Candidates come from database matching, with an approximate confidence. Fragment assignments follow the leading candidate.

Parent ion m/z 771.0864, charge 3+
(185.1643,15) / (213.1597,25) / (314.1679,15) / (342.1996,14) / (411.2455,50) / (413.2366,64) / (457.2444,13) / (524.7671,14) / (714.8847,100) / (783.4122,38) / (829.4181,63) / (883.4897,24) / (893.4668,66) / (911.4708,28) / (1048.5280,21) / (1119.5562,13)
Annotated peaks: 185.1643 (a2), 213.1597 (b2), 314.1679 (EAI internal), 342.1996 (b3), 411.2455 (y3), 413.2366 (b4), 524.7671 (y9^2+), 714.8847 (y13^2+), 783.4122 (y7), 829.4181 (y16^2+), 883.4897 (b9), 893.4668 (y17^2+), 911.4708 (y8), 1048.5280 (y9), 1119.5562 (y10)
Top candidate: IVEAIKGGDPLVAHQASVDHVR
Confidence in the match: high, 99%
Could also be: none
Mods: none | Calculated monoisotopic mass: 2310.2444 Da | Explained intensity: 98% | Cleavages seen: 11 of 21 | Protein's organism: Pseudomonas putida | Precursor neutral mass: 2310.237 Da | Stretches of unproven order: I1-V2, G7-D9, P10-V12, A16-D19, H20-R22

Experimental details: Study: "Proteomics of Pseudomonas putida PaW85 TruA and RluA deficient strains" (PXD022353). The sample was taken from Pseudomonas putida KT2440. Enzyme used for proteolysis: trypsin. The peptides were measured on LTQ Orbitrap XL.